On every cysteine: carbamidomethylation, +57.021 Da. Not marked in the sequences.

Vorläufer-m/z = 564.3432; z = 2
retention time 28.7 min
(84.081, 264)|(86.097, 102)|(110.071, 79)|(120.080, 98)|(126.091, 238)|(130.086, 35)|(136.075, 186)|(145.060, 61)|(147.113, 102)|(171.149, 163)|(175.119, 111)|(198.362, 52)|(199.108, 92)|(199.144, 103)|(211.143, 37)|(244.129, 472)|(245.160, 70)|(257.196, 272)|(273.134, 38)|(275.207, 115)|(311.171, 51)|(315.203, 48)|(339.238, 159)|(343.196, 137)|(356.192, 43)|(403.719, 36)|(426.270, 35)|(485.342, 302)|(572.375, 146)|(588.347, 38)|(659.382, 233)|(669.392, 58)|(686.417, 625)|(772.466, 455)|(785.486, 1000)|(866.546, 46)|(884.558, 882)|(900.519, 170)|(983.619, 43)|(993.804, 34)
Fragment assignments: y1 +K = 147.113 | y2 +K = 275.207 | y4 +PL = 485.342 | y5 +S = 572.375 | y6 +N = 686.417 | y7 +V = 785.486 | y8 +V = 884.558 | y9 +V = 983.619 | b2 +SG = 145.060 | b3 +V = 244.129 | b4 +V = 343.196 | y1-NH3 = 130.086 | y2-H2O = 257.196 | y6-NH3 = 669.392 | y8-H2O = 866.546 | a4 = 315.203 | internal VV-CO = 171.149 | internal VV = 199.144 | internal PL = 211.143 | internal PLK = 339.238 | internal SPLK = 426.270 | immonium K-NH3 = 84.081 | immonium L/I = 86.097
Candidates:
#1 SGVVVNSPLKK (confidence 99%)
Mods: none; Intensity explained: 72%; Bonds covered: 8 of 10; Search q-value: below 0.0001; Source protein: Glycerol-3-phosphate dehydrogenase (A0A3Q0KKE9); Protein positions: 709-719; Protein's organism: Schistosoma mansoni; Precursor neutral mass: 1126.672 Da

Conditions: Organism of origin: Schistosoma mansoni. The sample was digested using trypsin. The spectra were recorded on Q Exactive HF.